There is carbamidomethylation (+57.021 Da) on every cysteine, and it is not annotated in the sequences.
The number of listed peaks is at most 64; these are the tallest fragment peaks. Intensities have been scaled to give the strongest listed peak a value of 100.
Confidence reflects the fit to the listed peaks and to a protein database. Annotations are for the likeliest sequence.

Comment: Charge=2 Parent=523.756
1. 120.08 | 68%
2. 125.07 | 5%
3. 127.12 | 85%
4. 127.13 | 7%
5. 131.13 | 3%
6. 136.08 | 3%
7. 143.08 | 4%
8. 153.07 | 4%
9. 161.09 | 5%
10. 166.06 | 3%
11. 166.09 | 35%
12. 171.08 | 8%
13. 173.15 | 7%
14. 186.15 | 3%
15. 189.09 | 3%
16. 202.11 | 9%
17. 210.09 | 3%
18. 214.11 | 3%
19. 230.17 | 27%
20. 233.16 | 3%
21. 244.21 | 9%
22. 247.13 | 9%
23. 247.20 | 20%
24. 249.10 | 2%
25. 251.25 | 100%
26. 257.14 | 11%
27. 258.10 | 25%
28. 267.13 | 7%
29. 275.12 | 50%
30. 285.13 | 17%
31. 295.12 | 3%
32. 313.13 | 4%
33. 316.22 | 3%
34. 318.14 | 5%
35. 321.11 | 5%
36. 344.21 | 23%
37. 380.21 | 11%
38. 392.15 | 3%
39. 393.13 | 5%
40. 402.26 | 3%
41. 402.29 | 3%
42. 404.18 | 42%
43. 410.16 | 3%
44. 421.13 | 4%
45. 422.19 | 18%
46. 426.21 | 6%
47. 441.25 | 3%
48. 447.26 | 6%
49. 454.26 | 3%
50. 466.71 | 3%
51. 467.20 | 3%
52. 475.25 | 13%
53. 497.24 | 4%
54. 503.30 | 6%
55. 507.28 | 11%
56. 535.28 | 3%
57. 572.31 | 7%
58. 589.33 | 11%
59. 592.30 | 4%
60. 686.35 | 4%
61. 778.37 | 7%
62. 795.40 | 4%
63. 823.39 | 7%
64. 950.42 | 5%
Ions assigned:
120.08	imm F
275.12	b2
404.18	b3-H2O
166.09	y1
422.19	b3
507.28	a4
247.13	a2
267.13	y2
592.30	b5
535.28	b4
Best candidate: HHFLGTSTF
P(correct): 0.99
Runners-up: none found
Chemical formula: C49H67N13O13; Cleavages seen: 6 of 8; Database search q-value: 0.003; Protein: All-trans-retinol dehydrogenase [NAD(+)] ADH1B (ADH1B, P00325); Protein's organism: Homo sapiens; Residues the ladder does not order: T6-S7

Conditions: The sample derives from Homo sapiens. The peptides were measured without protease digestion. The data come from Orbitrap Exploris 480.